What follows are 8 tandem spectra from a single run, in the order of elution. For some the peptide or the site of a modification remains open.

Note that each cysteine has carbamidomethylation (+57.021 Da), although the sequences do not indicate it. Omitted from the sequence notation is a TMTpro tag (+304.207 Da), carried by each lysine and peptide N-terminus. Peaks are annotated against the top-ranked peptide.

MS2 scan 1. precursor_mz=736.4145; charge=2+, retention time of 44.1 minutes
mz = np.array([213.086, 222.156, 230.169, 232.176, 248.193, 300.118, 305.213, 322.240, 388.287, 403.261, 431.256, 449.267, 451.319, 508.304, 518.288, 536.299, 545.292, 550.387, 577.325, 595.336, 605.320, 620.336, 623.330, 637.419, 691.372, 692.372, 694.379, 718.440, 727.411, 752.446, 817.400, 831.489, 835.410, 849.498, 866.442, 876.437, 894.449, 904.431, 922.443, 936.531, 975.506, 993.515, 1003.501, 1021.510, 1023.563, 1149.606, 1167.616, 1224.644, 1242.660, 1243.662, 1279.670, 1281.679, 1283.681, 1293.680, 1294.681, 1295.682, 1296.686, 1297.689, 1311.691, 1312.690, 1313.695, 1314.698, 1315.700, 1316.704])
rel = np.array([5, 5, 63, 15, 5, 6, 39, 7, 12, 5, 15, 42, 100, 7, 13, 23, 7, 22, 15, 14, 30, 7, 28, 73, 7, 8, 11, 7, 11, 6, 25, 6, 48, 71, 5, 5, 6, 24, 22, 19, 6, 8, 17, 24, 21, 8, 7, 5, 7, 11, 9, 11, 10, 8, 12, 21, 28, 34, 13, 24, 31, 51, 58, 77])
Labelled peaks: -
Sequence: no confident match

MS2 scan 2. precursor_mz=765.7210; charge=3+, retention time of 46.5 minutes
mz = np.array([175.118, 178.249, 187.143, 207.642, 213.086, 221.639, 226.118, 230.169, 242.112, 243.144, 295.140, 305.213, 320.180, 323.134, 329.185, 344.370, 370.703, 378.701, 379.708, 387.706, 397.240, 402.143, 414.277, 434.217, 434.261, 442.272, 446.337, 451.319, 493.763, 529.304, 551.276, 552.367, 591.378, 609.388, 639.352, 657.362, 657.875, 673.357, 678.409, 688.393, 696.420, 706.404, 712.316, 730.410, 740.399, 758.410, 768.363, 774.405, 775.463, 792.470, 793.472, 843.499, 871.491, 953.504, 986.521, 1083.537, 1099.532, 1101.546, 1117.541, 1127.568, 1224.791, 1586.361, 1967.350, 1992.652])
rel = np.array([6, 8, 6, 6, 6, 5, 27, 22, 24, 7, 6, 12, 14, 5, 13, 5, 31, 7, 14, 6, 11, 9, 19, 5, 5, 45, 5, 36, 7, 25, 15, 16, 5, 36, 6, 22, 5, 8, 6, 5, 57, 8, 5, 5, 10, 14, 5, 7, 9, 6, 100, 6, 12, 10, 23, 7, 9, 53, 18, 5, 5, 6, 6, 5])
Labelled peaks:
  221.64 b1(2+)
  242.11 int. P[Oxidation]Q
  305.21 cleaved tag
  320.18 b3-18(2+)
  329.19 b3(2+)
  370.70 b4-18(2+)
  379.71 b4(2+)
  397.24 y5(2+)
  402.14 int. P[Oxidation]QC
  414.28 a1
  442.27 b1
  451.32 y1
  493.76 b6(2+)
  529.30 b2
  551.28 b7(2+)
  552.37 y2
  591.38 y3-18
  609.39 y3
  639.35 b3-18
  657.36 b3
  678.41 y4-18
  696.42 y4
  730.41 a4
  740.40 b4-18
  758.41 b4
  775.46 y5-18
  793.47 y5
  843.50 a5
  871.49 b5
  953.50 y6
  986.52 b6
  1083.54 b7-18
  1101.55 b7
Sequence: HSQTIDDP[Oxidation]QCPSGTK (confidence 75%)

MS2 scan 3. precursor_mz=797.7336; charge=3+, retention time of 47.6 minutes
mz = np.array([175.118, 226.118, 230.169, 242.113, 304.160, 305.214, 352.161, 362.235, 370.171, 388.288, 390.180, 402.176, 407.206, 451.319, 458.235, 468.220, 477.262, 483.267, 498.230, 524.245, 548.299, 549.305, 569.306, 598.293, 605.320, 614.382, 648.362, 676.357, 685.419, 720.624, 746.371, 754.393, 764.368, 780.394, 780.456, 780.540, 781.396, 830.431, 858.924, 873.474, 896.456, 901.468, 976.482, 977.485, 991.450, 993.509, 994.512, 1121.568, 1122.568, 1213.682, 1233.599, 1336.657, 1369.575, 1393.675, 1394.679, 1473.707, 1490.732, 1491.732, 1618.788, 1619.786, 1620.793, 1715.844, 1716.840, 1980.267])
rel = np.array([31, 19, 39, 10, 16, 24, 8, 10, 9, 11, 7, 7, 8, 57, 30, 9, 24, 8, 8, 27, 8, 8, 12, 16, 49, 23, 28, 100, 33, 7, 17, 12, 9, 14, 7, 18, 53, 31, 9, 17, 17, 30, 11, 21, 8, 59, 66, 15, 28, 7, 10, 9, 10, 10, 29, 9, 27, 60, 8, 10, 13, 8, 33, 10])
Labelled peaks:
  305.21 cleaved tag
  362.24 b1
  477.26 b2
  548.30 b3
  605.32 b4
  648.36 a5
  676.36 b5
  830.43 b7
  1336.66 y16
  1618.79 y19
  1619.79 y19 13C
  1620.79 y19 13C2
  1715.84 y20
Sequence: GDAGAPGPQGPSGAPGPQGPTGVTG (confidence 90%)
Mass error: +0.1 ppm | Explained intensity: 24% | Source protein: Collagen alpha-1(II) chain (COL2A1, P02458) | Location: 858-882 | Specificity: one end was not made by the enzyme | Residues whose order the peaks leave open: P8-Q9, G10-G25

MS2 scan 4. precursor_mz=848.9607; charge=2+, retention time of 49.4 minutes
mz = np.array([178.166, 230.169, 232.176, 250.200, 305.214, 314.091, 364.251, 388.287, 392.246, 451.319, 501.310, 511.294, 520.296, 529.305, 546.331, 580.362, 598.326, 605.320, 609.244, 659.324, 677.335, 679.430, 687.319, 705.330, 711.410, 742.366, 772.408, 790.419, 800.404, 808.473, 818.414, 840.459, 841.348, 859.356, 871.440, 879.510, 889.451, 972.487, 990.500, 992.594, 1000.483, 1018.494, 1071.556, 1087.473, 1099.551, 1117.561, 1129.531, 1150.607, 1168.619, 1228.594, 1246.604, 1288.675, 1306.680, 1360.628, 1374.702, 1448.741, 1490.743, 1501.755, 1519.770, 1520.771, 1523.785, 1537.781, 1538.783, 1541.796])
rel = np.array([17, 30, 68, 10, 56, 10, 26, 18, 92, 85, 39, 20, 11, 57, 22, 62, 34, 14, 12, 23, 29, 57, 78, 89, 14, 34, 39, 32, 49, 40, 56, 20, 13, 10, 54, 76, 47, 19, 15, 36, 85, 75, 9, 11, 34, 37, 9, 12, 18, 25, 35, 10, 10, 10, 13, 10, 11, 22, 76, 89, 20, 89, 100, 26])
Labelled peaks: -
Sequence: no reliable match

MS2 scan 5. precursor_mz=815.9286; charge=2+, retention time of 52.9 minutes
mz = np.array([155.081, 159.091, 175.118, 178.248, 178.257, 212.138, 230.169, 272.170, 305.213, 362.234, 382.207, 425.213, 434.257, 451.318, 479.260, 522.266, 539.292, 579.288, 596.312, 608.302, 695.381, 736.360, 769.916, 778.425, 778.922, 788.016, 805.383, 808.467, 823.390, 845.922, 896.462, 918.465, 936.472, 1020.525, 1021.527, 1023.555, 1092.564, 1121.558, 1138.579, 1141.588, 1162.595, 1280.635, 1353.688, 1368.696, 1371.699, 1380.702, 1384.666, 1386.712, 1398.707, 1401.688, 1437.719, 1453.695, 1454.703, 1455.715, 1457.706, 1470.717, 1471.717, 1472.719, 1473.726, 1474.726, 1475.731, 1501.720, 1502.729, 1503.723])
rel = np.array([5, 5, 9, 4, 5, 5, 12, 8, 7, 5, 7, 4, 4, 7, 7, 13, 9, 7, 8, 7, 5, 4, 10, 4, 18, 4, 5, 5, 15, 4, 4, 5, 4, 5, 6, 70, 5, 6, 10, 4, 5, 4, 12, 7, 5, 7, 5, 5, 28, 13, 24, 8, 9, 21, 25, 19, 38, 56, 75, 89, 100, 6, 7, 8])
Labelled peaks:
  175.12 y1
  272.17 y2
  305.21 cleaved tag
  362.23 b1
  425.21 y4-17
  522.27 y5-17
  539.29 y5
  579.29 y6-17
  596.31 y6
  608.30 b3
  695.38 y7
  736.36 b5
  805.38 b6-18
  808.47 y8
  823.39 b6
  918.47 b7-18
  936.47 b7
  1023.56 y11
  1092.56 b9
  1121.56 y12-17
  1138.58 y12
Sequence: GMDGASIVGPP[Oxidation]GPR (confidence 75%)

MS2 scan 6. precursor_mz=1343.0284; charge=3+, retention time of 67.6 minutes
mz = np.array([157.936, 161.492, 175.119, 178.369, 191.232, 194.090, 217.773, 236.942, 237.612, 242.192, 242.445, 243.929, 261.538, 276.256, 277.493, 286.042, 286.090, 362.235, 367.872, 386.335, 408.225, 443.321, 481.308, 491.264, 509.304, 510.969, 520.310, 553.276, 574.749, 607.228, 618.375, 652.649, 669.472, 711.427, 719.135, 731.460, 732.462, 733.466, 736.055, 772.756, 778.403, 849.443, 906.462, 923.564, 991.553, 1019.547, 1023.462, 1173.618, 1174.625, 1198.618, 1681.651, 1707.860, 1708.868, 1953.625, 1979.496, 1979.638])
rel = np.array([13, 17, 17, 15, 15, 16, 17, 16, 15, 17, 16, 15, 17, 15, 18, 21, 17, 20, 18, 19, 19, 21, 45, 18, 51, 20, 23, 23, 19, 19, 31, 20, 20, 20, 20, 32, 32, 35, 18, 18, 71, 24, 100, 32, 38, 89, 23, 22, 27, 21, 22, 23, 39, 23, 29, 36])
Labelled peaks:
  175.12 y1
  362.24 b1
  481.31 a2
  509.30 b2
  553.28 int. PGPPGF
  778.40 b5
  849.44 b6
  906.46 b7
  991.55 a8
  1019.55 b8
  1173.62 b10
  1174.63 b10 13C
  1707.86 y12
  1708.87 y12 13C
Sequence: GFPGDAGLPGPPGFLGPPGPAGTPGQIDCDTDVKR picked at isotope +1 (confidence 90%)
Explained intensity: 40% | Source protein: Collagen alpha-2(IV) chain (COL4A2, P08572) | Location: 633-667 | Residues whose order the peaks leave open: P3-D5, P9-G10, P11-T23, P24-K34

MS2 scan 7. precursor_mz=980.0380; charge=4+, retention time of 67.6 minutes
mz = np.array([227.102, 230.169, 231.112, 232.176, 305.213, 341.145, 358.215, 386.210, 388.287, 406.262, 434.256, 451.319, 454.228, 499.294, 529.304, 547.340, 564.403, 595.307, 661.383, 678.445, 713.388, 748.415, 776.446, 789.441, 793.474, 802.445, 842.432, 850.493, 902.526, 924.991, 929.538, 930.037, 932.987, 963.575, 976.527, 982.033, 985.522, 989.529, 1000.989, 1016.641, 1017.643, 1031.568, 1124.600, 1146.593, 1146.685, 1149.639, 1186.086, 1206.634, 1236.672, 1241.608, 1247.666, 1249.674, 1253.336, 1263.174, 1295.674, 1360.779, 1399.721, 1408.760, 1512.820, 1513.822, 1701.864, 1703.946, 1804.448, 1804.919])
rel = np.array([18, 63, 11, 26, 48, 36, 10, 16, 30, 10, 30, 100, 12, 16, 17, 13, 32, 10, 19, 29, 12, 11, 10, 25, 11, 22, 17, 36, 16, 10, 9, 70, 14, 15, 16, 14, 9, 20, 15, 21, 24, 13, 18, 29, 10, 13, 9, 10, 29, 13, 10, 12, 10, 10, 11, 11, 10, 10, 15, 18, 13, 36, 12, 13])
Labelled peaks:
  305.21 cleaved tag
  406.26 a1
  434.26 b1
  451.32 y1
  547.34 b2
  564.40 y2
  661.38 b3
  678.45 y3
  776.45 y4-17
  789.44 b4
  793.47 y4
  850.49 y5
  902.53 b5
  963.58 y6
  1031.57 b6
  1146.59 b7
  1149.64 y8
  1236.67 y9
  1512.82 y11
  1513.82 y11 13C
Sequence: ELNQLEDKYDKDYLSGELGDNLK picked at isotope +1 (confidence 99%)
Explained intensity: 40% | Source protein: Fibrillin-1 (FBN1, P35555) | Location: 2841-2863 | Residues whose order the peaks leave open: K8-D12, Y13-L14, G16-E17

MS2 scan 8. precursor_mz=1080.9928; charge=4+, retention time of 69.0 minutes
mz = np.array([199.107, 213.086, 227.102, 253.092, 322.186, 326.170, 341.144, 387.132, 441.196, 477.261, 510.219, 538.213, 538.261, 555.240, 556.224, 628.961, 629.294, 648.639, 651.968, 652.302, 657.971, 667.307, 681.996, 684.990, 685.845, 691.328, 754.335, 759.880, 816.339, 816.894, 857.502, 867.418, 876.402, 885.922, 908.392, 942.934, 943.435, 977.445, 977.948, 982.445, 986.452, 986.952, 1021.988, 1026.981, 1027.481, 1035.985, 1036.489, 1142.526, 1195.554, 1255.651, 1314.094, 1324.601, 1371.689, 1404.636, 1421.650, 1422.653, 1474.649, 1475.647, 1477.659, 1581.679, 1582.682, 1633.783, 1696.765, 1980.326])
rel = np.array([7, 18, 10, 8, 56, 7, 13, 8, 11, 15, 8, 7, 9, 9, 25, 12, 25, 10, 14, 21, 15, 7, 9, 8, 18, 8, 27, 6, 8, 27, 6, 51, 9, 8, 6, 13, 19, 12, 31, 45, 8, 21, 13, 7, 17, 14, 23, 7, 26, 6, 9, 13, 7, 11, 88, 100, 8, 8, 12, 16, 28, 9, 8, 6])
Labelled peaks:
  199.11 int. PE-28
  213.09 int. PD
  227.10 int. PE
  253.09 int. DH
  322.19 y2
  326.17 int. PDI
  341.14 int. PEN
  387.13 int. CPE
  441.20 int. PDID
  477.26 b2
  538.26 y4
  555.24 int. PENVD
  556.22 int. PDIDD
  628.96 b11(3+)
  629.29 b11(3+) 13C
  657.97 b12(3+)
  667.31 y5
  685.85 b7(2+)
  754.34 y6
  816.89 b9(2+)
  867.42 y7
  942.93 b11(2+)
  943.44 b11(2+) 13C
  977.45 b12-18(2+)
  977.95 b12-18(2+) 13C
  982.45 y8
  986.45 b12(2+)
  986.95 b12(2+) 13C
  1026.98 b13-18(2+)
  1027.48 b13-17(2+)
  1035.99 b13(2+)
  1036.49 b13(2+) 13C
  1195.55 y10
  1255.65 b6
  1324.60 y11
  1404.64 y12-17
  1421.65 y12
  1422.65 y12 13C
  1475.65 y25(2+)
  1581.68 y13
  1582.68 y13 13C
Sequence: GDACKDDFDHDSVPDIDDICPENVDISETDFR picked at isotope +1 (confidence 99%)
Explained intensity: 81% | Source protein: Thrombospondin-1 (THBS1, P07996) | Location: 927-958 | Residues whose order the peaks leave open: G1-D2, A3-D6, F8-D9, H10-D11, P14-I19, N23-V24, T29-D30, F31-R32

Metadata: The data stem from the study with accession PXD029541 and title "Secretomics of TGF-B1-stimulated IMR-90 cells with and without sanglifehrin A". This one is from Homo sapiens. Conditioned medium (secretome) of IMR-90 fibroblasts; trypsin digestion, TMT labelling, pooling and fractionation; LC-MS/MS on an Orbitrap Fusion Lumos. The sample: strain: IMR-90; material: lung fibroblast culture supernatant (secretome); method: TMT multiplexed, Orbitrap Fusion Lumos; extract: tryptic peptides. Cleavage enzyme: trypsin.